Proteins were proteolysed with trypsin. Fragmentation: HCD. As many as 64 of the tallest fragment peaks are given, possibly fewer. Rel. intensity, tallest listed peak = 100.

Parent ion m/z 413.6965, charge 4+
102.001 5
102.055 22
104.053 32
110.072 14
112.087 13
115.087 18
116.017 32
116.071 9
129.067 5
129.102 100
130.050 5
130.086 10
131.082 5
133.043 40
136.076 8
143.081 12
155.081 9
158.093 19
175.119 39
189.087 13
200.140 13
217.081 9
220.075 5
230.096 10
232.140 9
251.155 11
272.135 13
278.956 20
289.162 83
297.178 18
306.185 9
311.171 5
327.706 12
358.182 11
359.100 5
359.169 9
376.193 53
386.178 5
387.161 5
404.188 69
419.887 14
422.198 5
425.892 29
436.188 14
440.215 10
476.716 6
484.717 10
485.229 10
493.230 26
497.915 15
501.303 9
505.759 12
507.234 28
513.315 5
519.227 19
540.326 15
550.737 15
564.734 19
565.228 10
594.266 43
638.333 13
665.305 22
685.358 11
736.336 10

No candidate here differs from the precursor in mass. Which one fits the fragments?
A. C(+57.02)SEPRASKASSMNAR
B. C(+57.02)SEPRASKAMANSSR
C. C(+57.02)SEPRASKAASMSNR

Candidate C: C(+57.02)SEPRASKAASMSNR. Matched b and y ions stand at 7 for A, 7 for B and 10 for C.

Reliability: 0.99
Peak annotations:
ion	m/z
immonium E	102.06
immonium M	104.05
immonium R-NH3	112.09
internal AA-CO	115.09
a1+	133.04
internal AA	143.08
y1-NH3+	158.09
y1+	175.12
internal SE-CO	189.09
internal KA	200.14
internal SE	217.08
a2+	220.08
y2-NH3+	272.14
y2+	289.16
y3-H2O+	358.18
b3-H2O+	359.10
y3-NH3+	359.17
y3+	376.19
y12+++	425.89
b9-H2O++	485.23
y14+++	497.92
y4+	507.23
internal PRASK	540.33
y5+	594.27
y12++	638.33
y6+	665.31
y7+	736.34